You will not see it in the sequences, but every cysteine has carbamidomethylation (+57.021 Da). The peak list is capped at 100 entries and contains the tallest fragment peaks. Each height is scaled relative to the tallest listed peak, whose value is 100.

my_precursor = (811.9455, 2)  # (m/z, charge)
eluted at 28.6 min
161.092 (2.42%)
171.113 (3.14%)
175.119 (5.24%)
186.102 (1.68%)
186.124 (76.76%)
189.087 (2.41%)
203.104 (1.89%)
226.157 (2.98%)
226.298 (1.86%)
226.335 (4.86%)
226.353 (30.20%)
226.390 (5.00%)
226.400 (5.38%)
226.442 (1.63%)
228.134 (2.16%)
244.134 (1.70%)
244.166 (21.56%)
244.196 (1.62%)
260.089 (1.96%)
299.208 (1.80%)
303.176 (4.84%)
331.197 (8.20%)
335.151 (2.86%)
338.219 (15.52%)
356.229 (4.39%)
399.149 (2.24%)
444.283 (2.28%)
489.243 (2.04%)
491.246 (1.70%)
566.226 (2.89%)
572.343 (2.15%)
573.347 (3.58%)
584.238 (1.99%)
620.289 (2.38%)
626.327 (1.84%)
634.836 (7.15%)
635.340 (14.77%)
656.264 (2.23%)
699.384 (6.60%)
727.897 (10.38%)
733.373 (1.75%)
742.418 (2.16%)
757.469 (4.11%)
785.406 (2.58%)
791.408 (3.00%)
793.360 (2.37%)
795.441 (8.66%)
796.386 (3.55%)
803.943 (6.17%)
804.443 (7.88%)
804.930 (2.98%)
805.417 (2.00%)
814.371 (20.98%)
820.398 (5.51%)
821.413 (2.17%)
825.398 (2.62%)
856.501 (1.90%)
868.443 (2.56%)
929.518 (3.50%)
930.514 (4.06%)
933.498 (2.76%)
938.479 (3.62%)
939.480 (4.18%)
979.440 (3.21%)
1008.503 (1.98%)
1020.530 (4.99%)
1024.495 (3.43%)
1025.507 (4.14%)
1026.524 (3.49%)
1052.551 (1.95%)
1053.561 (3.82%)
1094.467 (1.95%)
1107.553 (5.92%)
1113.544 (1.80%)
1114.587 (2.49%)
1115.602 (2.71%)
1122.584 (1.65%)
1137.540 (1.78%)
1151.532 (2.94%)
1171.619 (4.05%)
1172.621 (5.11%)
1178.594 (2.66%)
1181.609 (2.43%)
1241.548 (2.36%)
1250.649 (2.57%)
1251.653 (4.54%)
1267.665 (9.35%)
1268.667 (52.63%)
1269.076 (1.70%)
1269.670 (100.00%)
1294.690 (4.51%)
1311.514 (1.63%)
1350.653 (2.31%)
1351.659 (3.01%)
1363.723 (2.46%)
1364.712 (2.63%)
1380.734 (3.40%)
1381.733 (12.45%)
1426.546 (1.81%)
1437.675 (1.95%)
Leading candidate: GLGKPGGQGDAIQLSPK (probable, 90%)
PTMs: none; Chemical formula: C70H119N21O23; Monoisotopic mass: 1621.8788 Da; Matched intensity: 13%; Taxon: Homo sapiens; Measured neutral mass: 1621.876 Da
Fragment matches:
244.166	y_2
338.219	b_4-18
1267.665	y_13
331.197	y_3
356.229	b_4
939.480	b_11 M+1
938.479	b_11
171.113	b_2
226.157	y_2-18
1250.649	y_13-17
444.283	y_4
228.134	b_3
572.343	y_5

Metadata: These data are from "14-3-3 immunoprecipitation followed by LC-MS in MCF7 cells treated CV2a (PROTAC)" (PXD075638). The sample comes from Homo sapiens. The study tests whether a molecular glue-based PROTAC (CV2a), linking a 14-3-3/ERα stabilizer to a VHL ligand, stabilizes the 14-3-3/ERα complex in cells. MCF7 cells were treated with vehicle (DMSO) or 10 µM CV2a for 6 or 24 h, and endogenous 14-3-3 was immunoprecipitated and its interactors were profiled by label-free LC-MS/MS. Recorded for this sample: strain: MCF7; material: cells; extract: pan-14-3-3 immunoprecipitation. The proteins underwent trypsin digestion. Fragment spectra were generated by HCD and measured on Orbitrap Exploris 480.